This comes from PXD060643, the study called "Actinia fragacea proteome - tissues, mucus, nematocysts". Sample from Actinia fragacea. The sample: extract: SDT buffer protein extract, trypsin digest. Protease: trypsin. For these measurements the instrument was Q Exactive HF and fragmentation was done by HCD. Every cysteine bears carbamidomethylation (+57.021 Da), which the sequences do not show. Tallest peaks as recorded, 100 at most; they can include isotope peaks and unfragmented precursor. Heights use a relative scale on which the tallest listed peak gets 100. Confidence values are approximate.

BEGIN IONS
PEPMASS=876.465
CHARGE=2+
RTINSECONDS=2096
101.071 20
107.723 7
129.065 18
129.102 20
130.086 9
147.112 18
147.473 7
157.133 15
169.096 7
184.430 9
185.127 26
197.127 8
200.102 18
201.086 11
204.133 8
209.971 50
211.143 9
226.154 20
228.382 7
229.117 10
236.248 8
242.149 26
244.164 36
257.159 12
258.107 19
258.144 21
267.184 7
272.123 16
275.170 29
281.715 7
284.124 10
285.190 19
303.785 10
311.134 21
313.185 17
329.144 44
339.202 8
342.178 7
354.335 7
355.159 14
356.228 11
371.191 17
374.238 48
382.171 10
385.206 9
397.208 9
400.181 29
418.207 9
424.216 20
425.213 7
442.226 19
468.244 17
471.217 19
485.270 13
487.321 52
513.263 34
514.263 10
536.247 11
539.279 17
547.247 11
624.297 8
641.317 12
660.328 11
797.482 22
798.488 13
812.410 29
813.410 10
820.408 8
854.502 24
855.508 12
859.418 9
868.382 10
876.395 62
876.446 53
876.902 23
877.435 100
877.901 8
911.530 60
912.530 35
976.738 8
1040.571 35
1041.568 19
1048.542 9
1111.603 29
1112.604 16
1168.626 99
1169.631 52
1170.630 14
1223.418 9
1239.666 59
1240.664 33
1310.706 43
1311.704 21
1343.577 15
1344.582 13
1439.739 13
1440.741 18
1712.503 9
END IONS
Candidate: LAGAEAAGAEGGPNVIVQK
Assignment confidence: 0.99
Calculated monoisotopic mass: 1750.9214 Da | Intensity explained: 59% | Bonds covered: 15 of 18 | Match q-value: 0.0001 | From protein: Rho GDP-dissociation inhibitor 3 (LOC116295375, A0A6P8HUR1) | Residues: 52-70 | Cleavage: one end was not made by the enzyme | Order taken from the database: L1-A2, P13-V15
Ion assignments: 101.071 -> imm. Q, 129.065 -> int. AG, 129.102 -> y1-18, 130.086 -> y1-17, 147.112 -> y1, 157.133 -> a2, 185.127 -> b2, 200.102 -> int. AGA, 201.086 -> int. AE, 242.149 -> b3, 257.159 -> y2-18, 258.107 -> int. GAE, 258.144 -> y2-17, 272.123 -> int. AEA, 275.170 -> y2, 285.190 -> a4, 313.185 -> b4, 329.144 -> int. AGAE, 356.228 -> y3-18, 374.238 -> y3, 424.216 -> b5-18, 442.226 -> b5, 485.270 -> a6, 487.321 -> y4, 513.263 -> b6, 514.263 -> b6 13C, 641.317 -> b8, 797.482 -> y7, 798.488 -> y7 13C, 854.502 -> y8, 855.508 -> y8 13C, 911.530 -> y9, 912.530 -> y9 13C, 1040.571 -> y10, 1041.568 -> y10 13C, 1111.603 -> y11, 1112.604 -> y11 13C, 1168.626 -> y12, 1169.631 -> y12 13C, 1170.630 -> y12 13C2, 1239.666 -> y13, 1240.664 -> y13 13C, 1310.706 -> y14, 1311.704 -> y14 13C, 1439.739 -> y15, 1440.741 -> y15 13C